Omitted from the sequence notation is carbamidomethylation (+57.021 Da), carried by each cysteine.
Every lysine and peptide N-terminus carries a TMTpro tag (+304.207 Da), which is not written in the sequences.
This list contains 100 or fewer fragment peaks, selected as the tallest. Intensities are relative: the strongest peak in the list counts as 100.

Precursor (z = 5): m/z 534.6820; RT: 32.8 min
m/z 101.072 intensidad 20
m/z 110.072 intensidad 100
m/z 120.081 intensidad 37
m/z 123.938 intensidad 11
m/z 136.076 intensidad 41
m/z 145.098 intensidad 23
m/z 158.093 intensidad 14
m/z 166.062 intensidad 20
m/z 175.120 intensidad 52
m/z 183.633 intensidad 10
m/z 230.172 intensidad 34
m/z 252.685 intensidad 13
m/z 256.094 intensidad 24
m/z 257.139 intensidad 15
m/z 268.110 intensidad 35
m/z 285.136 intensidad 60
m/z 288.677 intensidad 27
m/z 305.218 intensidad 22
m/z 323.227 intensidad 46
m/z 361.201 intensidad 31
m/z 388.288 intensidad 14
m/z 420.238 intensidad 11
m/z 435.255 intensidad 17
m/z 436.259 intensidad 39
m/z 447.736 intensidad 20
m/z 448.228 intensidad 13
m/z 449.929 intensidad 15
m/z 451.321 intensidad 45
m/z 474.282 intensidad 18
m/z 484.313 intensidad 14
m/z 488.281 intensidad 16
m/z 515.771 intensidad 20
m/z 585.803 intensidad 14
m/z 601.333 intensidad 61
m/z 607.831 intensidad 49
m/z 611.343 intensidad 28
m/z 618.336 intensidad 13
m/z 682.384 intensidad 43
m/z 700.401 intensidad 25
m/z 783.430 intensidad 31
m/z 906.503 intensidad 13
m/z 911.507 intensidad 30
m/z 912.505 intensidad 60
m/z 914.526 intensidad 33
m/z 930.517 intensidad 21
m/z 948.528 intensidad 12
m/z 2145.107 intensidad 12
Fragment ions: y1 +R at 175.120; y2 +W at 361.201; y3 +I at 474.282; y4 +H at 611.343; y5 +A at 682.384; y6 +T at 783.430; y12+++ at 448.228; b6++ at 515.771; b8++ +LA at 607.831; y1-NH3 at 158.093; y7-NH3++ at 447.736; imm. Q at 101.072; imm. H at 110.072; imm. F at 120.081; whole tag at 305.218
Putative peptide: FHPSEQLALTASGDQTAHIWR
Confidence: fairly confident
Monoisotopic mass: 2668.3682 Da
Share of listed intensity explained: 38%
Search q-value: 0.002
Organism: Mus musculus
Measured neutral mass: 2668.374 Da
Residues the ladder does not order: F1-Q6, L7-A8, T10-Q15

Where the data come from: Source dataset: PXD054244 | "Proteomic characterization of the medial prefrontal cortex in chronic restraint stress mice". Source organism: Mus musculus. The sample: material: medial prefrontal cortex. Proteolytic enzyme: trypsin. Acquisition instrument: Orbitrap Fusion Lumos.